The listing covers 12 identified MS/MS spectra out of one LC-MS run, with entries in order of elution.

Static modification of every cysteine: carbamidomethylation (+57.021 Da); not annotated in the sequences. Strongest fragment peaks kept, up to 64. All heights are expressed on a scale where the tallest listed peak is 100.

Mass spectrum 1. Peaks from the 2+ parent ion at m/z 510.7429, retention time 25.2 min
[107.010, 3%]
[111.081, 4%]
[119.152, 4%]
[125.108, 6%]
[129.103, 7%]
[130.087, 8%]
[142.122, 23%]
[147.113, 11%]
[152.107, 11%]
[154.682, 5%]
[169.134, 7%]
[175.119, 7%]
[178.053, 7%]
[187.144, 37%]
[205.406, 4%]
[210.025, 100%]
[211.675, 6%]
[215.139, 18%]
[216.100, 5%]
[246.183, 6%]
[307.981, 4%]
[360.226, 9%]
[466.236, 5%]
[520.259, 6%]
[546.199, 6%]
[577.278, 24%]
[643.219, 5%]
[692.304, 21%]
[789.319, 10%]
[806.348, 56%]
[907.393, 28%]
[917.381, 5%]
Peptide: LTNDGCNVK
Estimated confidence: 0.99
Could also be: none in contention
Modifications: only the fixed ones; Cleavages seen: 8 of 8; Residues the ladder does not order: none
Identified fragments: 147.11 = y1, 246.18 = y2, 360.23 = y3, 520.26 = y4, 577.28 = y5, 692.30 = y6, 806.35 = y7, 907.39 = y8, 215.14 = b2, 129.10 = y1-H2O, 130.09 = y1-NH3, 789.32 = y7-NH3, 187.14 = a2, 216.10 = TN internal

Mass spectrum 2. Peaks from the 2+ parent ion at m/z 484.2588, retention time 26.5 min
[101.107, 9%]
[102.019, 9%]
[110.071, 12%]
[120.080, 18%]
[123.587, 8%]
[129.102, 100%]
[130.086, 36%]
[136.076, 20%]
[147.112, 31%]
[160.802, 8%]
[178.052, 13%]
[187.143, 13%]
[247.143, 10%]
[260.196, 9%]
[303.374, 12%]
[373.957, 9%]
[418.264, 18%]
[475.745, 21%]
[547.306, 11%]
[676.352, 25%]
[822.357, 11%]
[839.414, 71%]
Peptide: KYEEASLK
Estimated confidence: 0.99
Could also be: none in contention
Modifications: none; Cleavages seen: 6 of 7; Residues the ladder does not order: A5-S6
Identified fragments: 147.11 = y1, 260.20 = y2, 418.26 = y4, 547.31 = y5, 676.35 = y6, 839.41 = y7, 129.10 = y1-H2O, 130.09 = y1-NH3, 101.11 = a1, 475.75 = prec-NH3(2+), 136.08 = imm(Y)

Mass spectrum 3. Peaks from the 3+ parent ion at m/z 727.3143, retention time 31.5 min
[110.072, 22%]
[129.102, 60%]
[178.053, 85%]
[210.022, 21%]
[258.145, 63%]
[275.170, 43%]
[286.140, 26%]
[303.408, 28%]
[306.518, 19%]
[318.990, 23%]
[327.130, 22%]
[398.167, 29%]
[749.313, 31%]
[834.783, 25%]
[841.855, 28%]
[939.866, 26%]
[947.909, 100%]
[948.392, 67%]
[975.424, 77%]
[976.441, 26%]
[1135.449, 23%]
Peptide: [+42.0106]-SGVPDNAPQHCPGTQSDDAGK
Estimated confidence: 0.90
Could also be: none in contention
Modifications: acetylation on the N-terminus; Cleavages seen: 6 of 20; Residues the ladder does not order: S1-V3, P4-D5, N6-A7, P8-H10, P12-D18, A19-K21
Identified fragments: 275.17 = y3, 975.42 = y10, 1135.45 = y11, 749.31 = y14(2+), 841.86 = y16(2+), 947.91 = y18(2+), 286.14 = b3, 129.10 = y1-H2O, 258.15 = a3, 327.13 = PDN internal, 110.07 = imm(H)

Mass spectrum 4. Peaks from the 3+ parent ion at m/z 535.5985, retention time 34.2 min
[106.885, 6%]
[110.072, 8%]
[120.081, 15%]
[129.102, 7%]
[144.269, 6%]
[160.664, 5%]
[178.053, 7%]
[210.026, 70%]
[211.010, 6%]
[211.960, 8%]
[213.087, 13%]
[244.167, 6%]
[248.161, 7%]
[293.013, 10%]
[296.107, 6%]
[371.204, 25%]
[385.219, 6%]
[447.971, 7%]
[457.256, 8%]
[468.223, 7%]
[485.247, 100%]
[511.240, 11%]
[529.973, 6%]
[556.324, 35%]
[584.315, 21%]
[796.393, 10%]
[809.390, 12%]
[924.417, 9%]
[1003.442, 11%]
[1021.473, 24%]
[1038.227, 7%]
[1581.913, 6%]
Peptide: RVDNVPDFNYHTK
Estimated confidence: 0.99
Could also be: none in contention
Modifications: none; Cleavages seen: 7 of 12; Residues the ladder does not order: R1-D3, F8-Y10, T12-K13
Identified fragments: 248.16 = y2, 385.22 = y3, 809.39 = y6, 924.42 = y7, 1021.47 = y8, 511.24 = y8(2+), 371.20 = b3, 485.25 = b4, 584.32 = b5, 796.39 = b7, 129.10 = y1-H2O, 120.08 = b2-NH3(2+), 468.22 = b4-NH3, 556.32 = a5, 213.09 = PD internal, 110.07 = imm(H)

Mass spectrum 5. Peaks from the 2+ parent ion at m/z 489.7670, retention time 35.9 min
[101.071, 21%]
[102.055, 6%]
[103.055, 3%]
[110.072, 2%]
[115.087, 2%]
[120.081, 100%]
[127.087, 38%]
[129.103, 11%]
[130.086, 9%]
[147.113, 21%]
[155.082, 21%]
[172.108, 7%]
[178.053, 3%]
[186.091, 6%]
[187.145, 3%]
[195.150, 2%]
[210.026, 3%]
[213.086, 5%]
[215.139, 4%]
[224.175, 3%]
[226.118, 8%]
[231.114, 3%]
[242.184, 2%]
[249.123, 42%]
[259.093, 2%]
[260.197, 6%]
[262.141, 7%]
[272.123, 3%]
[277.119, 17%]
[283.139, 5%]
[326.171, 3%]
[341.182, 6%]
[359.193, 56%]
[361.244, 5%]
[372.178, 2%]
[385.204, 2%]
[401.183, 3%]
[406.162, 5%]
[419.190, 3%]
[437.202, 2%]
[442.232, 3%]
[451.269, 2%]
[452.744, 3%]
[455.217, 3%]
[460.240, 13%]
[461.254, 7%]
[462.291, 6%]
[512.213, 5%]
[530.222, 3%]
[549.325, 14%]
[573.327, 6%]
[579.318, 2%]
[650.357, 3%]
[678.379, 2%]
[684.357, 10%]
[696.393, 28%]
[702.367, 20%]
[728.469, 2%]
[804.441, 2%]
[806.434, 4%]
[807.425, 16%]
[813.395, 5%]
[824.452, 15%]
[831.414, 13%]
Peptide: GPQFSTTIK
Estimated confidence: 0.99
Could also be: none in contention
Modifications: none; Cleavages seen: 8 of 8; Residues the ladder does not order: none
Identified fragments: 147.11 = y1, 260.20 = y2, 361.24 = y3, 462.29 = y4, 549.33 = y5, 696.39 = y6, 824.45 = y7, 461.25 = y8(2+), 155.08 = b2, 283.14 = b3, 129.10 = y1-H2O, 130.09 = y1-NH3, 242.18 = y2-H2O, 678.38 = y6-H2O, 806.43 = y7-H2O, 807.43 = y7-NH3, 452.74 = y8-NH3(2+), 127.09 = a2, 187.15 = TI-CO internal, 215.14 = TI internal, 226.12 = PQ internal, 437.20 = FSTT internal, 101.07 = imm(Q), 120.08 = imm(F)
Likely also present: FEELTPDK [z=2] - 262.14 = y2, 277.12 = b2, 359.19 = y3, 406.16 = b3, 460.24 = y4, 573.33 = y5, 702.37 = y6, 831.41 = y7

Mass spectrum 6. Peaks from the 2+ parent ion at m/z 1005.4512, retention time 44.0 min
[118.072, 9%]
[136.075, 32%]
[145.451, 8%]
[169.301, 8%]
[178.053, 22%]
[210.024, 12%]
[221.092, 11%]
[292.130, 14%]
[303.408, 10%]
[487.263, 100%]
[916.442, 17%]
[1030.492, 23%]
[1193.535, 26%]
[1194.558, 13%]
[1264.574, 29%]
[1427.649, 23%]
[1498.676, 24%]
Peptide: GYYQAYAYNGGSLDPNTR
Estimated confidence: 0.90
Could also be: none in contention
Modifications: none; Cleavages seen: 8 of 17; Residues the ladder does not order: G1-Y2, Y3-Q4, G10-D14, P15-R18
Identified fragments: 487.26 = y4, 916.44 = y9, 1030.49 = y10, 1193.54 = y11, 1264.57 = y12, 1427.65 = y13, 1498.68 = y14, 221.09 = b2, 136.08 = imm(Y)

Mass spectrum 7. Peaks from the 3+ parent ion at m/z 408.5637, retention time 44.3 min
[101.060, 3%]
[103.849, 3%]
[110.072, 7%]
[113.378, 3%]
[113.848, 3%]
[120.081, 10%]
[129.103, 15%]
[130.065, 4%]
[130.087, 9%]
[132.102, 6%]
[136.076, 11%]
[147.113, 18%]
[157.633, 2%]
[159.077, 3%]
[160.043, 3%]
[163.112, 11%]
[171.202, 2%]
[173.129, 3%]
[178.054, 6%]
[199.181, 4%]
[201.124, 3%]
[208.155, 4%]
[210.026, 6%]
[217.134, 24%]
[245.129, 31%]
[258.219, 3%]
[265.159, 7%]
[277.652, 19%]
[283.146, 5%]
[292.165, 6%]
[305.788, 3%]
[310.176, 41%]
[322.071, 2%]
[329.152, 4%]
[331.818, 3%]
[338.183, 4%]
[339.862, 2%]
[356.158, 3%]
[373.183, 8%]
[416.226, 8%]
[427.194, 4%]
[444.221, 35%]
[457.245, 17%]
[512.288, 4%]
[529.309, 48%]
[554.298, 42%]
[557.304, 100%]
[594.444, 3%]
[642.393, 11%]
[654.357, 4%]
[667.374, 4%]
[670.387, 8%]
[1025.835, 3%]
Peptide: TRDALLPFYK
Estimated confidence: 0.99
Could also be: none in contention
Modifications: none; Cleavages seen: 7 of 9; Residues the ladder does not order: T1-D3
Identified fragments: 147.11 = y1, 310.18 = y2, 457.25 = y3, 554.30 = y4, 277.65 = y4(2+), 373.18 = b3, 444.22 = b4, 557.30 = b5, 670.39 = b6, 129.10 = y1-H2O, 130.09 = y1-NH3, 292.17 = y2-H2O, 356.16 = b3-NH3, 427.19 = b4-NH3, 416.23 = a4, 529.31 = a5, 642.39 = a6, 217.13 = PF-CO internal, 245.13 = PF internal, 120.08 = imm(F), 136.08 = imm(Y)

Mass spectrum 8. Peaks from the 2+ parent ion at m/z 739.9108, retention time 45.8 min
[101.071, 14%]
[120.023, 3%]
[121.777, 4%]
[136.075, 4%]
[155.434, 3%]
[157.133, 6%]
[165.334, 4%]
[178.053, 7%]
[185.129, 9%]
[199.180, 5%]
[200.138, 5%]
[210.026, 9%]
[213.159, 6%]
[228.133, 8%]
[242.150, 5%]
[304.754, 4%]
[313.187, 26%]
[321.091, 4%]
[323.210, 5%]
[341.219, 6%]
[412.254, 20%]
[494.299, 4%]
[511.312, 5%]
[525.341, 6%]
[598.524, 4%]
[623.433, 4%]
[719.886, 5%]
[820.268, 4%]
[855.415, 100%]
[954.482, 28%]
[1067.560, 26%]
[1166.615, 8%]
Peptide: ALQVLVPSCPAAPR
Estimated confidence: 0.90
Could also be: none in contention
Modifications: only the fixed ones; Cleavages seen: 5 of 13; Residues the ladder does not order: A1-L2, P7-R14
Identified fragments: 855.42 = y8, 954.48 = y9, 1067.56 = y10, 185.13 = b2, 313.19 = b3, 412.25 = b4, 525.34 = b5, 157.13 = a2, 200.14 = QV-CO internal, 213.16 = VL internal, 228.13 = QV internal, 242.15 = LQ internal, 341.22 = LQV internal, 101.07 = imm(Q)

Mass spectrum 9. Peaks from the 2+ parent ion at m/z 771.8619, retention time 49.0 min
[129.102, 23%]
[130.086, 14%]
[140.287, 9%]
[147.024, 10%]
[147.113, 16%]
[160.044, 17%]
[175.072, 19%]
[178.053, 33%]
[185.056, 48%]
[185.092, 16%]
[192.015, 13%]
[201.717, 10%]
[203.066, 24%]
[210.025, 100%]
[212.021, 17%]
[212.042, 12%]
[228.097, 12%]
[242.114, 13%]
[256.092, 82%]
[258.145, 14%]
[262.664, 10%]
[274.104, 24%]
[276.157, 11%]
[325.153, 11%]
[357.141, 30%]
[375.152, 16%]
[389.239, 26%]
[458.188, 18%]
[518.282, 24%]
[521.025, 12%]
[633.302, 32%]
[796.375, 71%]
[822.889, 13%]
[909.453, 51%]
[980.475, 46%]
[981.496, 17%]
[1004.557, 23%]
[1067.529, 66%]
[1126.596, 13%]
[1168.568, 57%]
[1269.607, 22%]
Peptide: DSATTSALYDELEK
Estimated confidence: 0.99
Could also be: none in contention
Modifications: none; Cleavages seen: 12 of 13; Residues the ladder does not order: D1-S2
Identified fragments: 147.11 = y1, 276.16 = y2, 389.24 = y3, 518.28 = y4, 633.30 = y5, 796.38 = y6, 909.45 = y7, 980.48 = y8, 1067.53 = y9, 1168.57 = y10, 1269.61 = y11, 203.07 = b2, 274.10 = b3, 375.15 = b4, 129.10 = y1-H2O, 130.09 = y1-NH3, 258.15 = y2-H2O, 185.06 = b2-H2O, 256.09 = b3-H2O, 357.14 = b4-H2O, 458.19 = b5-H2O, 175.07 = a2

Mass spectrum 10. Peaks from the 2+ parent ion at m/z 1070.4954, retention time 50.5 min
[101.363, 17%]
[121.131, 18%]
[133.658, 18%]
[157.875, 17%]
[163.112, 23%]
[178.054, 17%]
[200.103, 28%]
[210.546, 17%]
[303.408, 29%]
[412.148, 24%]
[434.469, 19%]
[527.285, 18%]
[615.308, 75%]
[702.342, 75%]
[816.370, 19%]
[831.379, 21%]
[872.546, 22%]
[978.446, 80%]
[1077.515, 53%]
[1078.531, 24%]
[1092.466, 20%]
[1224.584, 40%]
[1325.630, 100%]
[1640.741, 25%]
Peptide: AQDNADTVTFVFESPNQEK
Estimated confidence: 0.90
Could also be: none in contention
Modifications: none; Cleavages seen: 8 of 18; Residues the ladder does not order: A1-Q2, D3-V8, P15-K19
Identified fragments: 615.31 = y5, 702.34 = y6, 831.38 = y7, 978.45 = y8, 1077.52 = y9, 1224.58 = y10, 1325.63 = y11, 200.10 = b2, 412.15 = b4-NH3

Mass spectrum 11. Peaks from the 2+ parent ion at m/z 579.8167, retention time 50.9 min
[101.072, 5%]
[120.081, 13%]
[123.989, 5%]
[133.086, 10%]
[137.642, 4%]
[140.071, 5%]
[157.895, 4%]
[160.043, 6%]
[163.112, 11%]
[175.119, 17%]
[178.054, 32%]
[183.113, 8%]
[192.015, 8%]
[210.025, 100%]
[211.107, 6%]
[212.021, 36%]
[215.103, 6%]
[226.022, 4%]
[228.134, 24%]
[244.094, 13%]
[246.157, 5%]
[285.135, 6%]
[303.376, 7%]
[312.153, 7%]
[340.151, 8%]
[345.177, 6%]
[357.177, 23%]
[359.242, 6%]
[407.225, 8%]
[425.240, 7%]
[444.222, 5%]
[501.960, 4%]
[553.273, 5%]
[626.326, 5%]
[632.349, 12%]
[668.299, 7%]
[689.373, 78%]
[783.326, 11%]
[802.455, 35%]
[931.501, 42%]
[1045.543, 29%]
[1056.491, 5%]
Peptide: INELGSWLAR
Estimated confidence: 0.99
Could also be: none in contention
Modifications: none; Cleavages seen: 8 of 9; Residues the ladder does not order: S6-W7
Identified fragments: 175.12 = y1, 246.16 = y2, 359.24 = y3, 632.35 = y5, 689.37 = y6, 802.46 = y7, 931.50 = y8, 1045.54 = y9, 228.13 = b2, 357.18 = b3, 211.11 = b2-NH3, 340.15 = b3-NH3, 244.09 = NE internal, 444.22 = LGSW internal

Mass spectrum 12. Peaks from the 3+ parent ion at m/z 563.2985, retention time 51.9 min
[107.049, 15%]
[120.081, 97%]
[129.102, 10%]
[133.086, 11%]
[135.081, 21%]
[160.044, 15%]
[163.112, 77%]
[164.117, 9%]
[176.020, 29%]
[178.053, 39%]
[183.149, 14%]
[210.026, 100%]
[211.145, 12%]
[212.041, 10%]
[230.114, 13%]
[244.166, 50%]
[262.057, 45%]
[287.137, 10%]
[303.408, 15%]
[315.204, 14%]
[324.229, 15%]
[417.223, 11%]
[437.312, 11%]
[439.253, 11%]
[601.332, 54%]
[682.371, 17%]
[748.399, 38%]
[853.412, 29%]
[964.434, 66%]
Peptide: LPLIDESTAFGTQAPK
Estimated confidence: 0.90
Could also be: none in contention
Modifications: none; Cleavages seen: 7 of 15; Residues the ladder does not order: L1-P2, D5-A9, G11-Q13, P15-K16
Identified fragments: 244.17 = y2, 315.20 = y3, 601.33 = y6, 748.40 = y7, 211.15 = b2, 324.23 = b3, 437.31 = b4, 129.10 = y1-H2O, 183.15 = a2, 287.14 = GTQ internal, 439.25 = PLID internal, 120.08 = imm(F)

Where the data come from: The sample was digested using trypsin. Precursors were fragmented using HCD; instrument: Q Exactive.